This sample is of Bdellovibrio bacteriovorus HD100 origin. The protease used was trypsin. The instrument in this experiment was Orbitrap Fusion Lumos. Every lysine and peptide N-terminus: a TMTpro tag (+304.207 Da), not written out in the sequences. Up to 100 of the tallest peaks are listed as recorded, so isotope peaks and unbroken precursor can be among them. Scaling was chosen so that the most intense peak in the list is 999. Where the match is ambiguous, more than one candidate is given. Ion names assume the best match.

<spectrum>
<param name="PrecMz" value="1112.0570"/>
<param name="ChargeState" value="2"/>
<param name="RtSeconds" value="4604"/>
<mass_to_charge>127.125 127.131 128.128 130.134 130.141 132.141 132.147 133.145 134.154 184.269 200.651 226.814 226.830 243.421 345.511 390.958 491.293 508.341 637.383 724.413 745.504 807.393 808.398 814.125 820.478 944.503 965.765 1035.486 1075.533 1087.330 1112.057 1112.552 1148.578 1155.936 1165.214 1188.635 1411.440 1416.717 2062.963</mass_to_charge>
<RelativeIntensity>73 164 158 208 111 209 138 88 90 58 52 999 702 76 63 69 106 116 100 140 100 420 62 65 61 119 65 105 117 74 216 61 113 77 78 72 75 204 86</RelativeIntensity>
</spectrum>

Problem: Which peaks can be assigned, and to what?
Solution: 508.341 y2, 637.383 y3, 724.413 y4, 944.503 y6, 1075.533 y7, 1416.717 y10, 491.293 b1, 807.393 b4, 1035.486 b6, 1148.578 b7, 1112.057 prec^2, 127.125 reporter, 127.131 reporter, 128.128 reporter, 130.134 reporter, 130.141 reporter, 132.141 reporter, 132.147 reporter, 133.145 reporter, 134.154 reporter, 808.398 b4 iso1, 1112.552 prec^2 iso1

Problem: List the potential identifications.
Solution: WSNDPMIMGYSEGK, 99%

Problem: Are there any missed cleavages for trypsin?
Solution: No missed sites.